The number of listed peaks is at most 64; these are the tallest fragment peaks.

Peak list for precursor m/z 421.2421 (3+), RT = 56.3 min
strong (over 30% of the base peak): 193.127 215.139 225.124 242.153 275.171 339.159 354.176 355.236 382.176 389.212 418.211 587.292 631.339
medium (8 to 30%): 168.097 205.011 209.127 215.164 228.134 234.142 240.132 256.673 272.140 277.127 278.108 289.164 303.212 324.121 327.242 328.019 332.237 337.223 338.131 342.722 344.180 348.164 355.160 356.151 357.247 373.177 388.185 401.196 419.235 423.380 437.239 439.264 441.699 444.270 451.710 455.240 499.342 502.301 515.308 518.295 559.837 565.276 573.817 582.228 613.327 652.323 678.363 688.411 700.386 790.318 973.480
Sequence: LQIIYEINQK (0.99)
Molecular formula: C58H96N14O17 | Precursor mass error: -2.6 ppm | Share of listed intensity explained: 26% | Protein match: Glycogen phosphorylase, liver form (Pygl, P09811) | Protein's organism: Rattus norvegicus | Order not fixed by the main ion series: L1-Q2, I4-Y5, Q9-K10
Fragment ions: 225.124: b2-NH3; 242.153: b2; 275.171: y2; 327.242: a3; 337.223: b3-H2O; 355.236: b3; 389.212: y3; 502.301: y4; 518.295: QIIY internal; 613.327: y5-H2O; 631.339: y5

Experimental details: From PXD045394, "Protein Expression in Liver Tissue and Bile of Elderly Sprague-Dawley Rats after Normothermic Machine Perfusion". The sample comes from Rattus norvegicus. Conditions of this sample: strain: Sprague-Dawley; material: liver tissue. The sample was digested using trypsin. The experiment used impact II as its mass spectrometer.